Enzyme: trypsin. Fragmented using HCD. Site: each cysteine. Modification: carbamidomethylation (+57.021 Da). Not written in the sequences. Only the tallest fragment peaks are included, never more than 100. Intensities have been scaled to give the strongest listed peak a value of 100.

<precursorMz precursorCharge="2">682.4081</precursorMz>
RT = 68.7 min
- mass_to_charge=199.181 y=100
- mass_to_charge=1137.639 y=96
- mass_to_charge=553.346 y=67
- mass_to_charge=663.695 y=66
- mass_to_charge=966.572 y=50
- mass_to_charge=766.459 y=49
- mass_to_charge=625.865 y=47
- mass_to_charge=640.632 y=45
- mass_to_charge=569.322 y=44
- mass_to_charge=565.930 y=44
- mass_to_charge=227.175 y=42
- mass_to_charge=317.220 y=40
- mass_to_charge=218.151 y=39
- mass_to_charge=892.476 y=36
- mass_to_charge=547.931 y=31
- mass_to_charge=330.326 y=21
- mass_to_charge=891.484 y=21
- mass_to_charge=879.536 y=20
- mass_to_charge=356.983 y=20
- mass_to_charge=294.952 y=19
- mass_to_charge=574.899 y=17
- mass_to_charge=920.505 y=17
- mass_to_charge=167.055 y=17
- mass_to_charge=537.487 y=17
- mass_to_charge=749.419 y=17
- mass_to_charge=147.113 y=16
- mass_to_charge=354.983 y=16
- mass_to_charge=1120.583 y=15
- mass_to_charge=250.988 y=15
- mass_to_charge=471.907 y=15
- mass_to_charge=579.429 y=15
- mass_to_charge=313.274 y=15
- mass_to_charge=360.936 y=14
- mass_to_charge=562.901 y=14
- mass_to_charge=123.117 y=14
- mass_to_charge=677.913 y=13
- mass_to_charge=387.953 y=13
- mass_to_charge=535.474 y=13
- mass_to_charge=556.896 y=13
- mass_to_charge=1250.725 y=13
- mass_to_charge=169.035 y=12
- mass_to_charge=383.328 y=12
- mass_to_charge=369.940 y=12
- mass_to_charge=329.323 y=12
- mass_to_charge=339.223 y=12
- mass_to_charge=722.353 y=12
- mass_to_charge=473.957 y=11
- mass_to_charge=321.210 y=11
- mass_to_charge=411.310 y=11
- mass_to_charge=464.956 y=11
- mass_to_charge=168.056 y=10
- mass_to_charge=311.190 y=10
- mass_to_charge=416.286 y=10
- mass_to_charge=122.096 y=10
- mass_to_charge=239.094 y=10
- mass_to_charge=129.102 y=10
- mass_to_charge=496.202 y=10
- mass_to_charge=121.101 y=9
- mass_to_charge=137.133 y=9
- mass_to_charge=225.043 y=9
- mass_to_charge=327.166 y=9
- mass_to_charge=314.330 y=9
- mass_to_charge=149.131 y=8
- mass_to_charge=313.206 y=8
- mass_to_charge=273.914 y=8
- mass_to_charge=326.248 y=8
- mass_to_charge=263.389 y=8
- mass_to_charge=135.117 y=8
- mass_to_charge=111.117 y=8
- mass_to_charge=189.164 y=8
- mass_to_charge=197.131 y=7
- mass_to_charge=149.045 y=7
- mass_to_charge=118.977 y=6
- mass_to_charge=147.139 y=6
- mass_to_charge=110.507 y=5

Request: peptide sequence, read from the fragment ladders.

In neutral form, the 2+ precursor at m/z 682.4081 has a mass of 1362.802 Da.

From the C-terminus, the y series, with water plus one proton (19.018) as its origin:
y1 147.113: +128.095 = K
y2 218.151: +71.038 = A
y3 317.220: +99.069 = V
y4 416.286: +99.066 = V
y5 553.346: +137.060 = H
y7 766.459: +213.113 = a gap, perhaps G + R, or N + V
y8 879.536: +113.077 = L/I
y9 966.572: +87.036 = S
y11 1137.639: +171.067 = a gap, perhaps G + N
y12 1250.725: +113.086 = L/I
The last y ion falls 113.08 short of MH+, which corresponds to L/I

So far the sequence reads LL<171.067>SL<213.113>HVVAK, with masses in place of the unread parts. Each L may be isoleucine.

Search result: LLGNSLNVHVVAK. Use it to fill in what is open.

The gap of 171.067 is GN, calculated 171.064.
The gap of 213.113 is NV, calculated 213.111.
Total: 1362.798 Da calculated, 1362.802 Da from the precursor.

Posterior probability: 0.99
Annotation: {"y1-18": 129.102, "y1": 147.113, "a2": 199.181, "y2": 218.151, "b2": 227.175, "y3": 317.220, "y4": 416.286, "y5": 553.346, "y11^2": 569.322, "y12^2": 625.865, "y7": 766.459, "y8": 879.536, "y9": 966.572, "y11": 1137.639, "y12": 1250.725}